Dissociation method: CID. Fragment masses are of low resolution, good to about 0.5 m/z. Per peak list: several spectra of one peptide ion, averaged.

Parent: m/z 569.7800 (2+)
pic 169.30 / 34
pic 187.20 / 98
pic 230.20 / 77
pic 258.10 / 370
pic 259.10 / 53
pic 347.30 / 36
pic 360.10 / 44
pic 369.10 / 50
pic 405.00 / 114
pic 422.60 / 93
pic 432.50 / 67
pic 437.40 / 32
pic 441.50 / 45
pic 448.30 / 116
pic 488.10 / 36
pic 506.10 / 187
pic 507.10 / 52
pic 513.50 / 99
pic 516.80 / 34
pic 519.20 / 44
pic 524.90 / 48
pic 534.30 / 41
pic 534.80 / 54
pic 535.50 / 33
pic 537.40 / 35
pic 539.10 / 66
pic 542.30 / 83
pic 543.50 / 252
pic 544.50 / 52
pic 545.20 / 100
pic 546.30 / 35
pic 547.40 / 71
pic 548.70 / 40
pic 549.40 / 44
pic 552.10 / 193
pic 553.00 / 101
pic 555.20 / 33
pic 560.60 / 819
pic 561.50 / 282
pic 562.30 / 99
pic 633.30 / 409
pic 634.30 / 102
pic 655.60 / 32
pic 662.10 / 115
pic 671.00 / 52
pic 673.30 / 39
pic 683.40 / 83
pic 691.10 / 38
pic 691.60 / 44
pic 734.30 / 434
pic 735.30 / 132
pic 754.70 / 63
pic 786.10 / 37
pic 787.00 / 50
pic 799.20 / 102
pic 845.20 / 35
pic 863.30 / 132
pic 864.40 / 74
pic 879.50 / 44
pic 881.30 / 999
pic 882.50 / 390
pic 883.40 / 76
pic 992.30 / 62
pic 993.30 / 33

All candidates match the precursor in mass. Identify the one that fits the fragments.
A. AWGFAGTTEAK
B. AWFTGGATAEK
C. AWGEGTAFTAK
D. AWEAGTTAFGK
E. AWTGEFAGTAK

B = AWFTGGATAEK.

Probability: 99%
Ions assigned: 230.20 (a2); 258.10 (b2); 347.30 (y3); 405.00 (b3); 448.30 (y4); 488.10 (b4-H2O); 506.10 (b4); 507.10 (b4 isotope); 519.20 (y5); 534.30 (y10++); 545.20 (b5-H2O); 546.30 (b5-H2O isotope); 560.60 (p-H2O++); 633.30 (y7); 634.30 (y7 isotope); 673.30 (b7-H2O); 691.10 (b7); 734.30 (y8); 735.30 (y8 isotope); 845.20 (b9-H2O); 863.30 (b9); 881.30 (y9); 992.30 (b10); 993.30 (b10 isotope)